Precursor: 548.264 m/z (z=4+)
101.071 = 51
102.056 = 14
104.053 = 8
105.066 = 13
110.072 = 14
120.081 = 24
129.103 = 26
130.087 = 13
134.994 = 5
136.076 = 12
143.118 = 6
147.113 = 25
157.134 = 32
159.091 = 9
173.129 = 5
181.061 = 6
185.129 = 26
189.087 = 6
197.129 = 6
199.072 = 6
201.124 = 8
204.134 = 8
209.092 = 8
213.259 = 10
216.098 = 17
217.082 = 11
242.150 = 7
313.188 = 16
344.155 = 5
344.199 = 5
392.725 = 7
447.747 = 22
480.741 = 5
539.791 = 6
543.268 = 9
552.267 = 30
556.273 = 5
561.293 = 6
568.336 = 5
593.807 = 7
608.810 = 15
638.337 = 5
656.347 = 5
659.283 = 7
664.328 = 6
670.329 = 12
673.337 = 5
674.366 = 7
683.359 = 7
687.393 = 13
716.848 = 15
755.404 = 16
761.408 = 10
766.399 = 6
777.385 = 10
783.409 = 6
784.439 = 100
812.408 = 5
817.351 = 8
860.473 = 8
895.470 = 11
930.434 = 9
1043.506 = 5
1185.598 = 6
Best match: QALQDCVSELGSFEDQHRK, very high, 99%
Calculated monoisotopic mass: 2189.0171 Da
Explained intensity: 38%
Backbone bonds with an ion: 11 of 18
Species: Mus musculus
Observed mass: 2189.027 Da
Assignments: y1 147.11, y4 568.34, y5 683.36, y6 812.41, y9^2 552.27, y10^2 608.81, y11^2 673.34, y12^2 716.85, b3 313.19, b5 556.27, b6 659.28, y1-H2O 129.10, y1-NH3 130.09, y9-H2O^2 543.27, y11-H2O^2 664.33, y16-H2O^2 930.43, a1 101.07, E immonium 102.06, H immonium 110.07, F immonium 120.08

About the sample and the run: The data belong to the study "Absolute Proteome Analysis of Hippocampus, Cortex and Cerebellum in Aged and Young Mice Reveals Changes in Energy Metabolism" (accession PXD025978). Sample species: Mus musculus. Sample conditions: strain: C57BL/10J; extract: SDS lysate, MED FASP LysC and trypsin digest. Digest: trypsin. The instrument was Q Exactive HF, and the fragmentation method was HCD.